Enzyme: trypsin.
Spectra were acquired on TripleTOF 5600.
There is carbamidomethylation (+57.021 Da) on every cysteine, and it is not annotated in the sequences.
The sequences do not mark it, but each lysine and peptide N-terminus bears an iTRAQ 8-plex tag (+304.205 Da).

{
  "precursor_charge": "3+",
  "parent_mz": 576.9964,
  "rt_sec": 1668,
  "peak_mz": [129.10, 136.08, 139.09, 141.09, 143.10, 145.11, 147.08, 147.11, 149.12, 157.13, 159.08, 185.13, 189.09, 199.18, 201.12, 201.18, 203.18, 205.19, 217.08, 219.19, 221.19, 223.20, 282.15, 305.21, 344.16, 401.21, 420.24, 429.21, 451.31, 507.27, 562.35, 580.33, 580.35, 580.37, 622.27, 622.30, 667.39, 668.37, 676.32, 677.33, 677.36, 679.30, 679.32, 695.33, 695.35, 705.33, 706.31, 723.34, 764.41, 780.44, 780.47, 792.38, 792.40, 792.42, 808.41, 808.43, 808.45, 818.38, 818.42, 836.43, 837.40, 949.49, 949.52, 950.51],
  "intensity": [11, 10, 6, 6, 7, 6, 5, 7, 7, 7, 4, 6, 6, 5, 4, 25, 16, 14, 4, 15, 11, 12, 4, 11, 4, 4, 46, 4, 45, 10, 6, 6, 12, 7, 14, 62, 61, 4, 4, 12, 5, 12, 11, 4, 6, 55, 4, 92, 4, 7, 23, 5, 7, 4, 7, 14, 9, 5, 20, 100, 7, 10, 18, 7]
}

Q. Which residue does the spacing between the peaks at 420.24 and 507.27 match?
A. Peak-to-peak difference 87.03; matches serine (S), residue mass 87.03.

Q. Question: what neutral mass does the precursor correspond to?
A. 1727.967 Da, found by subtracting 1.00728 from the m/z and multiplying the difference by 3.

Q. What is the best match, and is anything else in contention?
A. DSDTLILSEK
P(correct): 99%
Other candidates: none

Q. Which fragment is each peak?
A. internal DT-CO 189.09, internal DT 217.08, whole tag 305.21, b1+ 420.24, y1+ 451.31, b2+ 507.27, y2-H2O+ 562.35, y2+ 580.35, b3+ 622.30, y3+ 667.39, b4-H2O+ 705.33, b4+ 723.34, y4+ 780.47, a5+ 808.43, b5-H2O+ 818.42, b5+ 836.43, b6+ 949.52

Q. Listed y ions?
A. y1, y2, y3 and y4.